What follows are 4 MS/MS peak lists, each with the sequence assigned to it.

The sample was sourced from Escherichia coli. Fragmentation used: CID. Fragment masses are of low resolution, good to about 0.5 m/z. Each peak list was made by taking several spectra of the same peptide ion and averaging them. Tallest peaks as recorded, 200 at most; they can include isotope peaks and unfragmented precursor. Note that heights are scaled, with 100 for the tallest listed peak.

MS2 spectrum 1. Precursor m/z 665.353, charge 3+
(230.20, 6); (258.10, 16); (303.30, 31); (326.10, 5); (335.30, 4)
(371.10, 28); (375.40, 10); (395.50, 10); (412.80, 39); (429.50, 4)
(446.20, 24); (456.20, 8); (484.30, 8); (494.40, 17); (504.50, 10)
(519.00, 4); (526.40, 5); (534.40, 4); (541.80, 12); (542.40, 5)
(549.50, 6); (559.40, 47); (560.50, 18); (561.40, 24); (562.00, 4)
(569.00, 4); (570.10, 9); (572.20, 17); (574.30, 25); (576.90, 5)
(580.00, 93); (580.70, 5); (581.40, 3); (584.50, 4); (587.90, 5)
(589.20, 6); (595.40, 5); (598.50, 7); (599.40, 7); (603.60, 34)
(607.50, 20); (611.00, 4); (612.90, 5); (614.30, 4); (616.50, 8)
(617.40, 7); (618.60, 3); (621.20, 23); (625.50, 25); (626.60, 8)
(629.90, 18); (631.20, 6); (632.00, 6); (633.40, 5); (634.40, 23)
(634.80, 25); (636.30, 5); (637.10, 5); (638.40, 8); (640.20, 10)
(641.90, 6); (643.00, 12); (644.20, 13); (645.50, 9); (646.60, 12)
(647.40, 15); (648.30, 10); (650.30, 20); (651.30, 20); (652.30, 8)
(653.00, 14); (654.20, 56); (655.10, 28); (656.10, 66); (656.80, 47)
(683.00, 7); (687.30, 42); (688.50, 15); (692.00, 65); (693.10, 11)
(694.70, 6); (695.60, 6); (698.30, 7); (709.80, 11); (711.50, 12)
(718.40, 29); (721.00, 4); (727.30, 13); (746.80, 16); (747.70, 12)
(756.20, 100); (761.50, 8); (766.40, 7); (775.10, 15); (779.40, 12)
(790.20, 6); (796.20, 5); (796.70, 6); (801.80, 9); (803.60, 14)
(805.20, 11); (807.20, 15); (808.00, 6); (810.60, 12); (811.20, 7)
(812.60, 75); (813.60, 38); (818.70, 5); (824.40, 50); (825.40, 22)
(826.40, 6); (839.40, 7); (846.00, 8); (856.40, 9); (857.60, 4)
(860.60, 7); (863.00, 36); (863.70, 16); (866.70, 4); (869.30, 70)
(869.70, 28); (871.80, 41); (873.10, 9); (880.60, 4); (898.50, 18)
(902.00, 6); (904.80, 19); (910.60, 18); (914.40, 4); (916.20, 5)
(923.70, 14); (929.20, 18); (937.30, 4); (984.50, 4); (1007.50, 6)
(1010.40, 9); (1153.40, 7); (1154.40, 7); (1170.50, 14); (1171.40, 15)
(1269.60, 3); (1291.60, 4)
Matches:
1. WALLKDEQSVHQIAAER, probability 0.99
Modifications: none
Theoretical neutral mass: 1993.0381 Da
Ions assigned:
- 446.20: y4
- 559.40: y5
- 687.30: y6
- 824.40: y7
- 412.80: y7++
- 1010.40: y9
- 570.10: y10++
- 634.80: y11++
- 692.00: y12++
- 756.20: y13++
- 504.50: y13+++
- 812.60: y14++
- 869.30: y15++
- 580.00: y15+++
- 904.80: y16++
- 603.60: y16+++
- 258.10: b2
- 371.10: b3
- 484.30: b4
- 727.30: b6
- 856.40: b7
- 984.50: b8
- 1170.50: b10
- 654.20: b11++
- 718.40: b12++
- 775.10: b13++
- 810.60: b14++
- 846.00: b15++
- 910.60: b16++
- 839.40: b7-NH3
- 645.50: b11-H2O++
- 560.50: y5 13C
- 825.40: y7 13C
- 857.60: b7 13C

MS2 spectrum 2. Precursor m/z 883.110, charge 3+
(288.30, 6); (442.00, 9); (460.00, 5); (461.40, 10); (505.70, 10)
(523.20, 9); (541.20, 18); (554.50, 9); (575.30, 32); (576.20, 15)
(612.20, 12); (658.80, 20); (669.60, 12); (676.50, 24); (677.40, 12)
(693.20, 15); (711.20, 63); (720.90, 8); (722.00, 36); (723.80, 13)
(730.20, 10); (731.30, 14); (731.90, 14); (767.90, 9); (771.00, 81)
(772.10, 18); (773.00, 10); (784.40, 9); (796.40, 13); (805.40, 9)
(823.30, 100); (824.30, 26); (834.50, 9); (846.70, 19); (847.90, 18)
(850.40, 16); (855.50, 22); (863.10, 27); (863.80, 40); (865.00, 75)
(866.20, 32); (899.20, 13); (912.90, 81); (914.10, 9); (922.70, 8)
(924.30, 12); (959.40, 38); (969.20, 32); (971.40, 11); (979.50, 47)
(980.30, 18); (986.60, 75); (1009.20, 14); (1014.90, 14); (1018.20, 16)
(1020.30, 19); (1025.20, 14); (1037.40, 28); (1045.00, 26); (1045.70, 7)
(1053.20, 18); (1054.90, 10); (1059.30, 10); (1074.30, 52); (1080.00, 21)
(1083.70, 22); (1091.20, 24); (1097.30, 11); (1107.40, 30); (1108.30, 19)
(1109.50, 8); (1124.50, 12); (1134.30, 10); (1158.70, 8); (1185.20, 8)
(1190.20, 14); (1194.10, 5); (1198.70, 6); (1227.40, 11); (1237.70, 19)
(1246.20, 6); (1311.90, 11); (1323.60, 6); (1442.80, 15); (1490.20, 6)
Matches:
1. TGLGLVAVC[Carbamidomethyl]DAQQQVQGVFTDGDLR, probability 0.99
Modifications: carbamidomethylation on C9
Theoretical neutral mass: 2646.3072 Da
Ions assigned:
- 575.30: y5
- 676.50: y6
- 823.30: y7
- 922.70: y8
- 979.50: y9
- 1107.40: y10
- 554.50: y10++
- 731.90: y13++
- 969.20: y17++
- 541.20: b6
- 612.20: b7
- 771.00: b15++
- 863.80: b17++
- 912.90: b18++
- 1037.40: b20++
- 805.40: y7-H2O
- 986.60: b10 or b19++
- 576.20: y5 13C
- 677.40: y6 13C
- 824.30: y7 13C
- 1108.30: y10 13C

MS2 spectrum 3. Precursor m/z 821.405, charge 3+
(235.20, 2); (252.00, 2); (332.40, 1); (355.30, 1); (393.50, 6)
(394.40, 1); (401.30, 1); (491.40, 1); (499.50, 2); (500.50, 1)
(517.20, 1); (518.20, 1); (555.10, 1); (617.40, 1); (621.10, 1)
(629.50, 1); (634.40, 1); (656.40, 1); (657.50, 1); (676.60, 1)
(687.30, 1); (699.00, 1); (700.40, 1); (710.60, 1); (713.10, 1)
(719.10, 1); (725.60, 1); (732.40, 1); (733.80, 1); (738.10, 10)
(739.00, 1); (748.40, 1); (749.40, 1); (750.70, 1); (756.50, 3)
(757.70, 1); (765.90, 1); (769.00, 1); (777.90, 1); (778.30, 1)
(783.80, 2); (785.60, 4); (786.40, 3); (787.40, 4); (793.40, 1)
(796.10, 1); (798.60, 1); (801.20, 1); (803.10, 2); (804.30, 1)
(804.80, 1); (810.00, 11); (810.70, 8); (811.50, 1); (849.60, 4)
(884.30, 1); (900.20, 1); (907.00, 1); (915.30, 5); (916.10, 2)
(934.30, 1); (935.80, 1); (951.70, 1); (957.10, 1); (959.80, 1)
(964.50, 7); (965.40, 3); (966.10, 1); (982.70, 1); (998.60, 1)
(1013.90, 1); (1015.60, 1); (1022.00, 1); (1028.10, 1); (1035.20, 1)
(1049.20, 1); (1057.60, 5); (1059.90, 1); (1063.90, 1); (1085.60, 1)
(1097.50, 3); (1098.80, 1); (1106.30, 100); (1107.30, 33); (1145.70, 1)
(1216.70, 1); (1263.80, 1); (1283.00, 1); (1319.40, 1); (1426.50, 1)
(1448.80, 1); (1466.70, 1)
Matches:
1. NHPSVVMWSIANEPDTRPQGAR, probability 0.90
Modifications: none
Theoretical neutral mass: 2461.1921 Da
Ions assigned:
- 785.60: y7
- 393.50: y7++
- 499.50: y9++
- 756.50: y14++
- 849.60: y15++
- 915.30: y16++
- 964.50: y17++
- 1057.60: y19++
- 1106.30: y20++
- 738.10: y20+++
- 252.00: b2

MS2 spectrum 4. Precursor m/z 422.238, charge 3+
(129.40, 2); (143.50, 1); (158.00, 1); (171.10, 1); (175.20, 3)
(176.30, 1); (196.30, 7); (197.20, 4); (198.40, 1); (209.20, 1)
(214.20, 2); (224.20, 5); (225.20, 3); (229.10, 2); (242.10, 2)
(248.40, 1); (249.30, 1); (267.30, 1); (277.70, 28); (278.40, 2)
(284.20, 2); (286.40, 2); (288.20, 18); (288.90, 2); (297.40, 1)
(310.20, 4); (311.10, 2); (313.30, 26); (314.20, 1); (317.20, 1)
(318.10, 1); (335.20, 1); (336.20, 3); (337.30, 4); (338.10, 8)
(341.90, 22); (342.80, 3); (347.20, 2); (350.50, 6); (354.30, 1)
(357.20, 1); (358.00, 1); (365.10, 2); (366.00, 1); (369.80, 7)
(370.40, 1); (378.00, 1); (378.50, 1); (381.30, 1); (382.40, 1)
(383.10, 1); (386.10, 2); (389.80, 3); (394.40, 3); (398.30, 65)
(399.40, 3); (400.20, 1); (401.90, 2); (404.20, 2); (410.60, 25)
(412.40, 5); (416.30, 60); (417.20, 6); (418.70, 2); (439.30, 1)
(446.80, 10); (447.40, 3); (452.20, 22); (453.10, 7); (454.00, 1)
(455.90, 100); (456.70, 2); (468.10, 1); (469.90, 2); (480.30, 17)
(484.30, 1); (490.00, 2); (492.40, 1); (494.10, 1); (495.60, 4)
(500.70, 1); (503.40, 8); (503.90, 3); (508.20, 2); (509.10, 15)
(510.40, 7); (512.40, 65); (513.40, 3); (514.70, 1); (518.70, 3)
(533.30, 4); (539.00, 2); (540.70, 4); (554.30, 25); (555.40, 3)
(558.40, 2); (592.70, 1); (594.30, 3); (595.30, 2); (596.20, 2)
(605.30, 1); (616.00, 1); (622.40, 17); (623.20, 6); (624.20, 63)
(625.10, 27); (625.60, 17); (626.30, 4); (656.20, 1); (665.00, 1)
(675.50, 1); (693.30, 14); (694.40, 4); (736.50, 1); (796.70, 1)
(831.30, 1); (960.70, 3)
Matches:
1. QLIDGIAHELR, probability 0.99
Modifications: none
Theoretical neutral mass: 1263.6935 Da
Ions assigned:
- 175.20: y1
- 288.20: y2
- 554.30: y4
- 277.70: y4++
- 313.30: y5++
- 369.80: y6++
- 398.30: y7++
- 455.90: y8++
- 512.40: y9++
- 341.90: y9+++
- 446.80: y8-H2O++
- 224.20: b2-H2O
- 337.30: b3-H2O
- 338.10: b3-NH3
- 452.20: b4-H2O
- 622.40: b6-H2O
- 693.30: b7-H2O
- 480.30: b9-H2O++
- 416.30: precursor-H2O+++
- 453.10: b4-H2O 13C
- 555.40: y4 13C